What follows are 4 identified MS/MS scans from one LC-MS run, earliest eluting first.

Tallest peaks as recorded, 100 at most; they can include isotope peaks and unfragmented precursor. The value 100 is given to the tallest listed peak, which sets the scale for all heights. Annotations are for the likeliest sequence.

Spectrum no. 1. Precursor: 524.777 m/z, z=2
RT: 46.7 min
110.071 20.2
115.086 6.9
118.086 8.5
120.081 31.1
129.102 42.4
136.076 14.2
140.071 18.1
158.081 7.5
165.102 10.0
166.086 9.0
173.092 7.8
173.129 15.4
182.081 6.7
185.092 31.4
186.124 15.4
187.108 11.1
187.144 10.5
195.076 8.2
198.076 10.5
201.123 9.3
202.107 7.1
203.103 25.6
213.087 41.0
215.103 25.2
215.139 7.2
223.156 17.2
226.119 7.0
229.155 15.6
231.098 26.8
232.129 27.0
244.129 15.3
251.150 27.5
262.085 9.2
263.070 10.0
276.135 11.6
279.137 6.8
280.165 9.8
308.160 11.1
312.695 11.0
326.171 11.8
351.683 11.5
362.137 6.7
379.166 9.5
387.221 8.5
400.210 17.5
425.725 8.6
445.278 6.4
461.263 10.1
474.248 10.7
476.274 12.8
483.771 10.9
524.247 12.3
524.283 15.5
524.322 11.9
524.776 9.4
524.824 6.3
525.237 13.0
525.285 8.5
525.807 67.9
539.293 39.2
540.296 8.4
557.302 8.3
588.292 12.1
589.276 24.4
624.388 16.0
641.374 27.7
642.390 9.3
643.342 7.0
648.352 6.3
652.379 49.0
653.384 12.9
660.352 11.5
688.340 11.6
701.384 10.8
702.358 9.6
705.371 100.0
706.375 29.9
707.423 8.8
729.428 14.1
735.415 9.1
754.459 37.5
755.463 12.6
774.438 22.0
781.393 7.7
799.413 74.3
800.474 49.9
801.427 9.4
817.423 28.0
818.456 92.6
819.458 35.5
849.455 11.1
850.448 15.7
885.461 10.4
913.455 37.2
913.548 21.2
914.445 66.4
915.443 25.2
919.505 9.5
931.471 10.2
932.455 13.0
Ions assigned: y1 = 118.086, y2 = 232.129, y3 = 379.166, y5 = 648.352, y6 = 705.371, y7 = 818.456, y8 = 919.505, b2 = 231.098, b5 = 557.302, b7 = 817.423, b8 = 931.471, y2-NH3 = 215.103, y3-NH3 = 362.137, y6-CH4SO = 641.374, y6-NH3 = 688.340, y7-CH4SO = 754.459, y7-NH3 = 801.427, b2-H2O = 213.087, b3-H2O = 326.171, b5-H2O = 539.293, b6-H2O = 652.379, b7-H2O = 799.413, b7-H2O^2 = 400.210, b8-H2O = 913.455, b8-NH3 = 914.445, a2 = 203.103, precursor^2 = 524.776, internal TL-CO = 187.144, internal TL = 215.139, internal M[Oxidation]N = 262.085, internal GRIM[Oxidation] = 474.248, b5-H2O isotope = 540.296, b6-H2O isotope = 653.384, y6 isotope = 706.375, y7-CH4SO isotope = 755.463, y7 isotope = 819.458, b8-NH3 isotope = 915.443
Proposed peptide: ETLGRIM[Oxidation]NV
Confidence: 0.99
Calculated mass: 1047.5383 Da
Matched intensity: 52%
Protein match: ATP synthase F(1) complex subunit beta, mitochondrial (ATP5F1B, P06576)

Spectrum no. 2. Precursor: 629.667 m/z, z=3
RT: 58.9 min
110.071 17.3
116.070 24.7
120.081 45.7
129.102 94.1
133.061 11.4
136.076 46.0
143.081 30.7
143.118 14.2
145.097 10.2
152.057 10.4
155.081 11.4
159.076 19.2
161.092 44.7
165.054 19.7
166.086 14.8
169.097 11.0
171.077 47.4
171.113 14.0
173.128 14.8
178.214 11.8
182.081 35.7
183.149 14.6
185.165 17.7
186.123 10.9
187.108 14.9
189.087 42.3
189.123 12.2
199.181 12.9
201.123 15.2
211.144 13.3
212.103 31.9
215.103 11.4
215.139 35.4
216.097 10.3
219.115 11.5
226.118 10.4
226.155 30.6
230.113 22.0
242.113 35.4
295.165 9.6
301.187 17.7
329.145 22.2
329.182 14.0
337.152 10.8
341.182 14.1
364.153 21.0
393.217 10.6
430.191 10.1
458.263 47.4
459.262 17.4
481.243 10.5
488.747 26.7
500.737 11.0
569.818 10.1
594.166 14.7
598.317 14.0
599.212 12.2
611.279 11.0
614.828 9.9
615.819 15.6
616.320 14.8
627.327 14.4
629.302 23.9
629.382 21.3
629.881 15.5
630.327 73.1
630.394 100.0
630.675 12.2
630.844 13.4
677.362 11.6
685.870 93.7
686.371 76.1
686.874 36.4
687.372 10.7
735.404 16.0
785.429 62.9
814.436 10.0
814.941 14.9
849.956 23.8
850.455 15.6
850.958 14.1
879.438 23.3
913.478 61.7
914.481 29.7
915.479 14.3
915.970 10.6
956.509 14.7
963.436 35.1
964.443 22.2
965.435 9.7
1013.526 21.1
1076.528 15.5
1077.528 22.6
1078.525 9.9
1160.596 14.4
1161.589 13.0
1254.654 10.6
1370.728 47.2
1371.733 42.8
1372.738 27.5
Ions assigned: y4 = 458.263, y8^2 = 481.243, y10 = 1160.596, y12 = 1370.728, y12^2 = 685.870, y13^2 = 735.404, y15^2 = 814.436, y16^2 = 849.956, b2 = 189.087, y2-H2O = 215.103, y12-NH3^2 = 677.362, b2-H2O = 171.077, b3-H2O = 242.113, b4-H2O = 329.145, a2 = 161.092, internal ASA-H2O = 212.103, internal ASA = 230.113, internal AKT = 301.187, internal ASAV = 329.182, internal PKD = 341.182, y4 isotope = 459.262, y12^2 isotope = 686.371, y12^2 2nd isotope = 686.874, y12^2 3rd isotope = 687.372, y15^2 isotope = 814.941, y16^2 isotope = 850.455, y16^2 2nd isotope = 850.958, y12 isotope = 1371.733, y12 2nd isotope = 1372.738
Proposed peptide: STASAVPLAKTDTWPKDV
Confidence: 0.90
Calculated mass: 1885.9785 Da
Matched intensity: 35%
Protein match: Hydroxymethylglutaryl-CoA synthase, mitochondrial (HMGCS2, P54868)

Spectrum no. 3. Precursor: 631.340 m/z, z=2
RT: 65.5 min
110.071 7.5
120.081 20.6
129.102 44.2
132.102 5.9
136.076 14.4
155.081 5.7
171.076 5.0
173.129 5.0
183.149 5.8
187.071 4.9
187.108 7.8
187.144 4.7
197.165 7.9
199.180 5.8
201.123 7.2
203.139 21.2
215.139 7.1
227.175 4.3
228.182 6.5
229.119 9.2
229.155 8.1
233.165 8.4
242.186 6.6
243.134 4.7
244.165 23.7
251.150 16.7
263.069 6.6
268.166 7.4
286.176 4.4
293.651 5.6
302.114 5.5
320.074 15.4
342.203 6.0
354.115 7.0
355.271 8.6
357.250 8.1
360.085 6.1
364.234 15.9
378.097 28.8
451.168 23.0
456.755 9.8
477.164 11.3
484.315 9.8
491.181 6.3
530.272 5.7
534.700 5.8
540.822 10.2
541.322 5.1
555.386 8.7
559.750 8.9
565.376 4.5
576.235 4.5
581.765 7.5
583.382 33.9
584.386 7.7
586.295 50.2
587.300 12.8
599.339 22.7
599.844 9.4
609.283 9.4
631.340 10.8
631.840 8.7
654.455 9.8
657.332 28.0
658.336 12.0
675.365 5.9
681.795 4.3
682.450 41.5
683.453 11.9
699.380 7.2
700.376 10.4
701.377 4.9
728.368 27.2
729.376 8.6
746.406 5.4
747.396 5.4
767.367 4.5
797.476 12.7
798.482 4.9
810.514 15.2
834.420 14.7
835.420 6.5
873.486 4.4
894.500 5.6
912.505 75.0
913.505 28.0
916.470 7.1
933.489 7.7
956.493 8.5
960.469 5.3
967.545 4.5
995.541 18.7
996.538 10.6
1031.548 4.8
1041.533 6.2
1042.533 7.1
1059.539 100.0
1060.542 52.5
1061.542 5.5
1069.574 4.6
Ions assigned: y2 = 203.139, b2 = 242.186, b3 = 355.271, b4 = 484.315, b5 = 583.382, b6 = 682.450, b7 = 797.476, b8 = 912.505, b8^2 = 456.755, b9 = 1059.539, b9^2 = 530.272, y3-CH4SO = 286.176, y9-CH4SO = 956.493, y10-CH4SO = 1069.574, b5-H2O = 565.376, b8-H2O = 894.500, b9-CH4SO = 995.541, b9-H2O = 1041.533, a5 = 555.386, a6 = 654.455, a9 = 1031.548, precursor-CH4SO^2 = 599.339, precursor^2 = 631.340, internal LEV = 342.203, internal DDM[Oxidation] = 378.097, internal VDDM[Oxidation] = 477.164, internal DDM[Oxidation]L = 491.181, b5 isotope = 584.386, precursor-CH4SO^2 isotope = 599.844, precursor^2 isotope = 631.840, b6 isotope = 683.453, b7 isotope = 798.482, b8 isotope = 913.505, b9-CH4SO isotope = 996.538, b9-H2O isotope = 1042.533, b9 isotope = 1060.542, b9 2nd isotope = 1061.542
Proposed peptide: KLLEVVDDM[Oxidation]LA
Confidence: 0.99
Calculated mass: 1260.6635 Da
Matched intensity: 50%
Protein match: EH domain-containing protein 3 (EHD3, Q9NZN3)

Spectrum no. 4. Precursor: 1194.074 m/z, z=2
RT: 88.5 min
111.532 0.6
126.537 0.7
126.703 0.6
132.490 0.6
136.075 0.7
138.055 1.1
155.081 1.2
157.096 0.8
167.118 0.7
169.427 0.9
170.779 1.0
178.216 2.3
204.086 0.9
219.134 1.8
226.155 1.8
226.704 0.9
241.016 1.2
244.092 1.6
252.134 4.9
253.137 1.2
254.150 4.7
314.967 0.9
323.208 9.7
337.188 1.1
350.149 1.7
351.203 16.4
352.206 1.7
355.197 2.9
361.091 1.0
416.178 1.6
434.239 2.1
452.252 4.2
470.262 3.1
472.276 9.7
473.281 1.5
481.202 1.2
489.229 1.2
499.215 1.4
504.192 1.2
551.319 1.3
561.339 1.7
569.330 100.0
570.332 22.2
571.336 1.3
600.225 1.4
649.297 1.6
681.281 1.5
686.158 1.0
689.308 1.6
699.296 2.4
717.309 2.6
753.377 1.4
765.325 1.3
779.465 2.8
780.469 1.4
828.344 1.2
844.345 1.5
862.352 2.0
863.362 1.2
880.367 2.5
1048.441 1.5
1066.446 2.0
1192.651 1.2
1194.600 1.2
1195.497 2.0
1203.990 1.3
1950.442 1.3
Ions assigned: y2 = 219.134, y5 = 472.276, y6 = 569.330, y8 = 779.465, b5 = 504.192, b8 = 717.309, b9 = 880.367, b10 = 1066.446, y6-H2O = 551.319, b7-H2O = 600.225, b8-H2O = 699.296, b9-H2O = 862.352, b10-H2O = 1048.441, a8 = 689.308, internal PG = 155.081, internal GV = 157.096, internal DQ = 244.092, internal PPG = 252.134, internal PGV = 254.150, internal YW = 350.149, internal PPGV = 351.203, internal PGVT = 355.197, internal PPGVT = 452.252, internal PLPPGV = 561.339, immonium Y = 136.075, internal PPG isotope = 253.137, internal PPGV isotope = 352.206, y5 isotope = 473.281, y6 isotope = 570.332, y6 2nd isotope = 571.336, y8 isotope = 780.469, b9-H2O isotope = 863.362
Proposed peptide: AETSDGGVYWEGIDQPLPPGVTV
Confidence: 0.90
Calculated mass: 2386.1329 Da
Matched intensity: 79%
Protein match: Phosphoenolpyruvate carboxykinase [GTP], mitochondrial (PCK2, Q16822)

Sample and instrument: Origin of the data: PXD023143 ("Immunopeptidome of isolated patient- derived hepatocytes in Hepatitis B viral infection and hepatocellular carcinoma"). Species: Homo sapiens. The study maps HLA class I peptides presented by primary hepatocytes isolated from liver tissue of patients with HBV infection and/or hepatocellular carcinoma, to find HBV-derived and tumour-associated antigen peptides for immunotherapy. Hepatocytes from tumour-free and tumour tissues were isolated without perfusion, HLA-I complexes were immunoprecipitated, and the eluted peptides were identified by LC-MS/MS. Sample details: extract: HLA-I bound peptides (immunoprecipitation). Enzyme: none (no digestion step). Mass spectrometer: Orbitrap Fusion Lumos. Fragmentation method: HCD.